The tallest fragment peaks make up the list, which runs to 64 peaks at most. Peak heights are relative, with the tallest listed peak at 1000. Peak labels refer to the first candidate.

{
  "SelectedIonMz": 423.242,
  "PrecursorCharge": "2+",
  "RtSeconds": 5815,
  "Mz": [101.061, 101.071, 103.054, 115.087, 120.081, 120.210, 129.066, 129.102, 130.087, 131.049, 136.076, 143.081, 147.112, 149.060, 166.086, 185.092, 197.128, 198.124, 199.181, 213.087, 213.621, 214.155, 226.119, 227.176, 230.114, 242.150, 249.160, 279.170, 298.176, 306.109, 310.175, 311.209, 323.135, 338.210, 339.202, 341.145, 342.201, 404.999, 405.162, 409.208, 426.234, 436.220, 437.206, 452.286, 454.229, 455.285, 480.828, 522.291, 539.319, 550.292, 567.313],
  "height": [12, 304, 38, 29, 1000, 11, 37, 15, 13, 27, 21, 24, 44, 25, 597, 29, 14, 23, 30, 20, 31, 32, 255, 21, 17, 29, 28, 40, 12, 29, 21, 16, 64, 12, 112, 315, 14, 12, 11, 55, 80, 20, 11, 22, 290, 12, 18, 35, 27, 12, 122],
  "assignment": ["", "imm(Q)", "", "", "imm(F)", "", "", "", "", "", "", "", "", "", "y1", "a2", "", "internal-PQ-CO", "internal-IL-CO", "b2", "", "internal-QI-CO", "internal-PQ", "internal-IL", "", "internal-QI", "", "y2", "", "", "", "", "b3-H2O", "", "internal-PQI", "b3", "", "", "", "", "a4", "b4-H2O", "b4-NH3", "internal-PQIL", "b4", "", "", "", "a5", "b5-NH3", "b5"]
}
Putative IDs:
1) DPQILLF - 0.95
PTMs: none
Calculated monoisotopic mass: 844.4695 Da
Bond coverage: 5 of 6
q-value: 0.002

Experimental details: Material from Drosophila melanogaster was analysed. Digestion enzyme: trypsin. The instrument in this experiment was Q Exactive; ions were fragmented by HCD.